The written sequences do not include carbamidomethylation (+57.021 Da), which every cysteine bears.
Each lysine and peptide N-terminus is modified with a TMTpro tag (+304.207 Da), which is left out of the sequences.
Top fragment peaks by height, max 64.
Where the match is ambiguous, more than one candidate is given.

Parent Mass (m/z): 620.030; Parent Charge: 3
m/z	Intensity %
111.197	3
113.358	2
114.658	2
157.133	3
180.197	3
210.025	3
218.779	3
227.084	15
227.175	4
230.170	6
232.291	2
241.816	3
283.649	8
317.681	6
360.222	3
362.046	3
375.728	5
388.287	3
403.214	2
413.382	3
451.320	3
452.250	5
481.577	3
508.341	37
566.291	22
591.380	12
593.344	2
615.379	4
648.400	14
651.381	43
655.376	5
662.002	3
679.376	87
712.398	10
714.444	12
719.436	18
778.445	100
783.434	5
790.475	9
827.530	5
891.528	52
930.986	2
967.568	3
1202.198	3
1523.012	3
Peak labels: 451.320 (y1); 508.341 (y2); 655.376 (y3); 712.398 (y4); 783.434 (y5); 452.250 (b1); 566.291 (b2); 679.376 (b3); 778.445 (b4); 891.528 (b5); 591.380 (y3-CH4SO); 648.400 (y4-CH4SO); 719.436 (y5-CH4SO); 790.475 (y6-CH4SO); 615.379 (b3-CH4SO); 714.444 (b4-CH4SO); 827.530 (b5-CH4SO); 651.381 (a3); 227.175 (internal-IL)
Assignment: M[Oxidation]NIVILAAGM[Oxidation]GK
Reliability: 0.99
Modified residues: oxidation on M1 and oxidation on M10
Formula: C69[13C]14H146N16[15N]4O22S2
Monoisotopic mass: 1857.0713 Da
Share of listed intensity explained: 82%
Neutral mass: 1857.068 Da

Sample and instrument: Digested with trypsin. For these measurements the instrument was Orbitrap Exploris 480. The software merged each recognised isotope cluster into one peak at charge 1.